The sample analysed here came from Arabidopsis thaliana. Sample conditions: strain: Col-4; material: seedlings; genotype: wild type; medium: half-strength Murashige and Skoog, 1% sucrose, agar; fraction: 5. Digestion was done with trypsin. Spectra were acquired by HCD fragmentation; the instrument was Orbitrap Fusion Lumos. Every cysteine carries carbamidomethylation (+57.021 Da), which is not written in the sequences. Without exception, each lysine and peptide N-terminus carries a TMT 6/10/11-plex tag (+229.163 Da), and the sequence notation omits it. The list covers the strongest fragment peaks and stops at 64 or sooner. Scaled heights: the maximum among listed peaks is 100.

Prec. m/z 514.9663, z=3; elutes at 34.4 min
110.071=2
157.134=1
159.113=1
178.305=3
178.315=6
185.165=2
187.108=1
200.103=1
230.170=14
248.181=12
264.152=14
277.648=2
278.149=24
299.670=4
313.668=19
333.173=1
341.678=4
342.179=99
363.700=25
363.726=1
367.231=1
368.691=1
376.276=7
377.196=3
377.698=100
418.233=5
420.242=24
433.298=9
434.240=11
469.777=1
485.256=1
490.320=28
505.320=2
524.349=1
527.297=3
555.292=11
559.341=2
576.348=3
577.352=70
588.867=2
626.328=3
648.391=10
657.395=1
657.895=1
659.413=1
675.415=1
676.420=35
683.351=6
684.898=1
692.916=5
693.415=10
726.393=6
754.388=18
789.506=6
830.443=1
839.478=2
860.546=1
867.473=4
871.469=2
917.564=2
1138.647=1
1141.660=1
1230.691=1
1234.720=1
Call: MGHAGAIVSGGK
Est. probability: 99%
Also possible: none
Elemental formula: C61[13C]8H117N17[15N]2O18S
Calculated monoisotopic mass: 1541.8754 Da
Intensity explained: 76%
Precursor neutral mass: 1541.877 Da
Order not shown by the fragments: M1-G2
Ions assigned:
110.071=2 "immonium H"
157.134=1 "?"
159.113=1 "int VS-CO"
178.305=3 "?"
178.315=6 "?"
185.165=2 "?"
187.108=1 "int VS"
200.103=1 "int AGA"
230.170=14 "cleaved tag"
248.181=12 "?"
264.152=14 "?"
277.648=2 "?"
278.149=24 "b3++"
299.670=4 "?"
313.668=19 "b4++"
333.173=1 "b5-H2O++"
341.678=4 "?"
342.179=99 "b5++"
363.700=25 "?"
363.726=1 "?"
367.231=1 "?"
368.691=1 "b6-H2O++"
376.276=7 "y1"
377.196=3 "?"
377.698=100 "b6++"
418.233=5 "b2"
420.242=24 "?"
433.298=9 "y2"
434.240=11 "b7++"
469.777=1 "?"
485.256=1 "?"
490.320=28 "y3"
505.320=2 "?"
524.349=1 "?"
527.297=3 "?"
555.292=11 "b3"
559.341=2 "y4-H2O"
576.348=3 "?"
577.352=70 "y4"
588.867=2 "?"
626.328=3 "b4"
648.391=10 "?"
657.395=1 "?"
657.895=1 "?"
659.413=1 "?"
675.415=1 "?"
676.420=35 "y5"
683.351=6 "b5"
684.898=1 "?"
692.916=5 "?"
693.415=10 "?"
726.393=6 "a6"
754.388=18 "b6"
789.506=6 "y6"
830.443=1 "?"
839.478=2 "a7"
860.546=1 "y7"
867.473=4 "b7"
871.469=2 "?"
917.564=2 "y8"
1138.647=1 "?"
1141.660=1 "?"
1230.691=1 "?"
1234.720=1 "?"